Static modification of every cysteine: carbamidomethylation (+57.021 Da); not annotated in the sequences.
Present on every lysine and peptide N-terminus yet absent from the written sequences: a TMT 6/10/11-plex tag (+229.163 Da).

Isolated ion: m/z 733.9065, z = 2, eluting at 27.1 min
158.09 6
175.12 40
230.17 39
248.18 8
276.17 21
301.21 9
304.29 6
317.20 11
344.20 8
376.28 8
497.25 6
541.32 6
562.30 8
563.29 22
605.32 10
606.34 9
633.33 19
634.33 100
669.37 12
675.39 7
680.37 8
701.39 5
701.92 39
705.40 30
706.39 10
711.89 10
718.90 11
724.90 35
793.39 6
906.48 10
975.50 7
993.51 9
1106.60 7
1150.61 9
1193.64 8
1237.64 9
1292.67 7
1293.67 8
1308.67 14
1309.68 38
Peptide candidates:
* SGSTGSSLSISVR | high
Intensity explained: 34% | Bonds covered: 8 of 12 | Residues the ladder does not order: G2-T4, G5-S7
Annotation: y1 (175.12), tag ion (230.17), precursor-18^2 (724.90), b1 (317.20), b8 (906.48), y12 (1150.61), b9 (993.51), b4 (562.30), y3-17 (344.20), b11 (1193.64), b12 M+1 (1293.67), b9-18 (975.50), b10 (1106.60), b12 (1292.67), b7 (793.39), y1-17 (158.09)

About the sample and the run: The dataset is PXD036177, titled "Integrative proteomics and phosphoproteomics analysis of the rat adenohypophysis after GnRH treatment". Sample origin: Rattus norvegicus. Sample details: material: adenohypophysis; multiplexed conditions: negative control and GnRH (gonadorelin) treated. Proteins were proteolysed with trypsin. Mass spectrometer: Q Exactive HF. Fragmentation method: HCD.